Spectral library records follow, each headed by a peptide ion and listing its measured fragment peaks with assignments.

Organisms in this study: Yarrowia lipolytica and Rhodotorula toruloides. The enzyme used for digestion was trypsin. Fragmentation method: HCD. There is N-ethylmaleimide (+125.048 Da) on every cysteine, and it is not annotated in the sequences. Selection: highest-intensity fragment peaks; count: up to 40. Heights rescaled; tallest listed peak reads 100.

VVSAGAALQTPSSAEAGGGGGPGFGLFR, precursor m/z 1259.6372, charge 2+
[
'148.217' '12'
'175.118' '4' (y1)
'340.160' '8'
'358.170' '5'
'368.193' '5'
'386.201' '4'
'414.236' '5' (b5)
'439.227' '8'
'453.242' '4'
'457.239' '10'
'471.256' '6'
'485.271' '9' (b6)
'492.291' '9' (y4)
'538.298' '7' (b7-H2O)
'552.313' '8'
'556.308' '18' (b7)
'570.321' '9'
'651.383' '6' (b8-H2O)
'669.391' '14' (b8)
'700.365' '5'
'793.430' '8' (y7)
'797.445' '9' (b9)
'799.423' '4'
'850.453' '6' (y8)
'880.488' '9' (b10-H2O)
'898.497' '17' (b10)
'907.465' '5' (y9)
'964.494' '6' (y10)
'1021.513' '8' (y11)
'1078.541' '20' (y12)
'1149.578' '19' (y13)
'1250.625' '12' (precursor-H2O^2)
'1278.624' '11' (y14)
'1349.666' '9' (y15)
'1436.689' '9' (y16)
'1620.775' '100' (y18)
'1721.824' '39' (y19)
'1832.880' '6'
'1849.882' '22' (y20)
'1962.983' '11' (y21)
]
Probability correct: 99%

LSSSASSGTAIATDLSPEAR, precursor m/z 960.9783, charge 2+
[
'116.093' '14'
'133.025' '15'
'178.307' '30'
'178.326' '100'
'315.130' '23'
'472.250' '54' (y4)
'559.281' '32' (y5)
'672.358' '31' (y6)
'787.392' '25' (y7)
'888.448' '54' (y8)
'951.448' '20'
'1072.564' '78' (y10)
'1143.602' '47' (y11)
'1201.539' '22'
'1244.649' '35' (y12)
'1301.664' '45' (y13)
'1364.023' '24'
'1388.700' '58' (y14)
'1475.729' '75' (y15)
'1631.961' '28'
'1691.539' '24'
]
Probability correct: 99%